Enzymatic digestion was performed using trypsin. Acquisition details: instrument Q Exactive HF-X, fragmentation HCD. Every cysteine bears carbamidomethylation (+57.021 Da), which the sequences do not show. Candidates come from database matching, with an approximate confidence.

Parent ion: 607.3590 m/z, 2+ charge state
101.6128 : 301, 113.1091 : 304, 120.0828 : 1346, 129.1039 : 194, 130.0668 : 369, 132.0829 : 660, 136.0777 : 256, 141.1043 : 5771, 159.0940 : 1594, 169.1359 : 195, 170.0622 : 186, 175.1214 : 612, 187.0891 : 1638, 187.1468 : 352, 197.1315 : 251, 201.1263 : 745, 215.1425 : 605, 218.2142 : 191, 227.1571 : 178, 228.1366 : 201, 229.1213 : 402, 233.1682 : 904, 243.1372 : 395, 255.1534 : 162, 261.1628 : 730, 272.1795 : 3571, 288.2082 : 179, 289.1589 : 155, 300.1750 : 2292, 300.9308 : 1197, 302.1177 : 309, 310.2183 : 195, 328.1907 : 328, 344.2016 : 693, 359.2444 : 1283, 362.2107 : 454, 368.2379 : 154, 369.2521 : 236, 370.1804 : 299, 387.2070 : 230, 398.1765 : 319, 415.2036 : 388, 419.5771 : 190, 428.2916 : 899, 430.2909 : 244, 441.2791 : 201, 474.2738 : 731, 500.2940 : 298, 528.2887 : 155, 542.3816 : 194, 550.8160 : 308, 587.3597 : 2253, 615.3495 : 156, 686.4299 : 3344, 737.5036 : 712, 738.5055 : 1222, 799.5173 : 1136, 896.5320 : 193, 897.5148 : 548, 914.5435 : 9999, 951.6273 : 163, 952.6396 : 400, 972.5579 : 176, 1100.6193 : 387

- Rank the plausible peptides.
  LWN(deam)LVLDALR 99%

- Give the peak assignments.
  - W immonium, 159.0940
- y1+, 175.1214
- internal N(deam)L-CO, 201.1263
- internal N(deam)L, 229.1213
- a2+, 272.1795
- y2+, 288.2082
- b2+, 300.1750
- internal WN(deam), 302.1177
- internal N(deam)LV, 328.1907
- y3+, 359.2444
- a3+, 387.2070
- b3-NH3+, 398.1765
- b3+, 415.2036
- internal N(deam)LVL, 441.2791
- y4+, 474.2738
- a4+, 500.2940
- b4+, 528.2887
- y9++, 550.8160
- y5+, 587.3597
- y6+, 686.4299
- y7+, 799.5173
- y8-H2O+, 896.5320
- y8-NH3+, 897.5148
- y8+, 914.5435
- y9+, 1100.6193

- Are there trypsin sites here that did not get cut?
  None.